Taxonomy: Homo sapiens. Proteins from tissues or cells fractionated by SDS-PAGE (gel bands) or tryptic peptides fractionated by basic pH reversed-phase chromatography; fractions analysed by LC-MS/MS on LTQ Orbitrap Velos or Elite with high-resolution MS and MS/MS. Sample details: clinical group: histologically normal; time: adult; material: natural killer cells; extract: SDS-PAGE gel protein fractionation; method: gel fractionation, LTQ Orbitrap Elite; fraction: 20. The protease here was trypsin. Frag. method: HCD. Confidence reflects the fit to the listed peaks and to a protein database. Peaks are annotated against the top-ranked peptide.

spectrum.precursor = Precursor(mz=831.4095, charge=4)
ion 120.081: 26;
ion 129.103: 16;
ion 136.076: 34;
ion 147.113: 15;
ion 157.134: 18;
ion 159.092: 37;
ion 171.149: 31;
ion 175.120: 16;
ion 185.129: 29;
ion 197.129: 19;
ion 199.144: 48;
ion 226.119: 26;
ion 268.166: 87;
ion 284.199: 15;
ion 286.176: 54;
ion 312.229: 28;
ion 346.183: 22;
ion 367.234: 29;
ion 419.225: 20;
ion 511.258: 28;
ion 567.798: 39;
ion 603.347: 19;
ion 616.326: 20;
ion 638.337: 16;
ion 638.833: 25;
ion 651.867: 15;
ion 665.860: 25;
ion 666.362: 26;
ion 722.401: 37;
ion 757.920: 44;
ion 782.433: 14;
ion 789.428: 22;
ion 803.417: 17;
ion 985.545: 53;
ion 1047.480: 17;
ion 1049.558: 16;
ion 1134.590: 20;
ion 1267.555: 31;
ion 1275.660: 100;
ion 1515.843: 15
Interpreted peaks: y1 +R = 175.120 | y3 +GN = 346.183 | y9 = 1047.480 | y11 +GY = 1267.555 | b9++ = 511.258 | b10 +L = 1134.590 | b10++ = 567.798 | b11++ +P = 616.326 | b12++ +V = 665.860 | b13++ +L = 722.401 | b14++ +A = 757.920 | int VLA = 284.199 | immonium Y = 136.076 | immonium W = 159.092 | b12++ 13C = 666.362
Call: RELDALGHELPVLAPQWEGYDELQTDGNR picked at isotope +1 (probable)
Chemical formula: C145H221N41O49
Calculated mass: 3320.6062 Da
Backbone bonds with an ion: 10 of 28
Organism: Homo sapiens
Precursor neutral mass: 3321.609 Da (M+1 peak)